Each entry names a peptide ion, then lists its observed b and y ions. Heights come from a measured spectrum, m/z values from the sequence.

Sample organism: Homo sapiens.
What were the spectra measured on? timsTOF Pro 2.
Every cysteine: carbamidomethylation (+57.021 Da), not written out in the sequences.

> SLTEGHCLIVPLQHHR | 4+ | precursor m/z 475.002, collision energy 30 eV
312.178	65	y2
345.693	87	y5^2+
394.220	88	y6^2+
443.754	9	y7^2+
449.237	65	y3
577.295	61	y4
604.311	25	b11^2+
690.379	43	y5
705.383	62	y11^2+
787.432	100	y6
886.501	46	y7
898.409	42	b8

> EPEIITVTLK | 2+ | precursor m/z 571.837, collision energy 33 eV
361.245	71	y3
460.313	61	y4
561.361	100	y5
674.445	88	y6
787.529	22	y7
916.571	42	y8

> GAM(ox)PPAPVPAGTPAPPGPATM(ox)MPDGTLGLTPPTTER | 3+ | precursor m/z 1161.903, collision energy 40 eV
373.154	46	b4
541.244	32	b6
603.310	58	y5
700.362	100	y6
727.878	68	y14^2+
737.365	77	b8
793.398	60	y15^2+
801.410	54	y7
914.494	32	y8
962.476	29	b11
971.516	28	y9
1001.485	57	y19^2+
1029.995	54	y20^2+
1063.524	19	b12
1084.600	25	y10
1127.048	69	y22^2+
1160.577	77	b13
1162.567	59	y23^2+
1211.093	45	y24^2+
1231.614	60	b14
1374.173	31	y28^2+
1482.741	21	b17
1585.789	39	y15

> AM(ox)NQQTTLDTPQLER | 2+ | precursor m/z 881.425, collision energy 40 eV
461.181	48	b4
545.304	57	y4
589.240	81	b5
642.357	74	y5
690.288	72	b6
743.405	63	y6
791.335	52	b7
858.432	54	y7
904.419	100	b8
971.516	53	y8
1019.446	96	b9
1072.563	57	y9
1120.494	45	b10
1173.611	47	y10
1301.670	16	y11

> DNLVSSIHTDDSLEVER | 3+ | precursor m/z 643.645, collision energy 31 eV
484.246	59	b9^2+
532.273	100	y4
744.352	70	y13^2+
793.886	50	y14^2+
850.429	80	y15^2+
962.443	60	y8
1063.490	49	y9
1200.549	61	y10

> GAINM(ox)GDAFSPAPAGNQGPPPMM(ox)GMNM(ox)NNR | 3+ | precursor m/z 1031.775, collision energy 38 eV
711.293	57	y12^2+
739.804	27	y13^2+
852.345	66	y7
973.410	57	y18^2+
1057.455	52	y20^2+
1148.504	54	b12
1210.024	100	y23^2+
1316.594	49	b14

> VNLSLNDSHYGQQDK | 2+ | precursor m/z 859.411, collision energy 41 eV
414.235	68	b4
575.278	92	y5
738.342	80	y6
756.389	100	b7
843.421	55	b8
875.401	81	y7
962.433	53	y8
1077.460	51	y9
1191.503	38	y10
1304.587	32	y11
1391.619	49	y12

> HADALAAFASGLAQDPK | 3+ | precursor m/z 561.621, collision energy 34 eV
244.166	100	y2
324.130	21	b3
359.193	12	y3
364.701	27	y7^2+
395.167	71	b4
487.251	38	y4
508.251	62	b5
558.288	46	y5
579.289	67	b6
650.326	79	b7
671.372	18	y6
728.394	45	y7
797.394	23	b8
815.426	30	y8
868.431	15	b9
886.463	19	y9
1012.485	22	b11
1033.531	16	y10

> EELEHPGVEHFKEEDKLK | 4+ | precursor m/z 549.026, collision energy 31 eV
259.092	76	b2
260.197	56	y2
368.169	66	b6^2+
388.292	57	y3
445.253	96	y7^2+
503.319	72	y4
518.787	66	y8^2+
579.265	71	b10^2+
587.317	99	y9^2+
632.361	26	y5
638.278	53	b5
651.838	78	y10^2+
701.372	37	y11^2+
729.883	83	y12^2+
761.404	56	y6
778.409	100	y13^2+
846.939	67	y14^2+
889.499	56	y7
1036.567	91	y8

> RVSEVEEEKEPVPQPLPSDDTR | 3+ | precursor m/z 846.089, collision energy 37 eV
276.167	86	y2
563.280	100	y10^2+
608.296	16	b10^2+
656.823	88	b11^2+
690.305	57	y6
706.357	82	b12^2+
818.912	53	b14^2+
900.442	78	y8
958.448	66	b8
1125.553	47	y10
1215.585	55	b10

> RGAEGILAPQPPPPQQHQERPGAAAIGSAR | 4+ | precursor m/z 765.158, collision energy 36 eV
471.231	22	b5
503.294	69	y5
584.315	49	b6
594.330	60	b12^2+
697.399	66	b7
710.874	100	y14^2+
768.436	73	b8
773.426	58	y9
774.903	68	y15^2+
870.479	43	y10
935.985	78	y18^2+
984.512	89	y19^2+
993.548	57	b10
1033.038	53	y20^2+
1097.067	26	y21^2+
1145.594	36	y22^2+

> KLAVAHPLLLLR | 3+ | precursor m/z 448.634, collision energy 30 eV
242.168	34	b5^2+
288.203	18	y2
310.698	20	b6^2+
362.758	14	y6^2+
401.287	16	y3
412.292	12	b4
431.287	18	y7^2+
466.806	38	y8^2+
483.329	19	b5
514.371	21	y4
516.340	22	y9^2+
551.858	21	y10^2+
608.400	19	y11^2+
620.388	39	b6
627.455	16	y5
724.508	100	y6
861.567	16	y7
932.604	10	y8
943.609	14	b9
1031.672	18	y9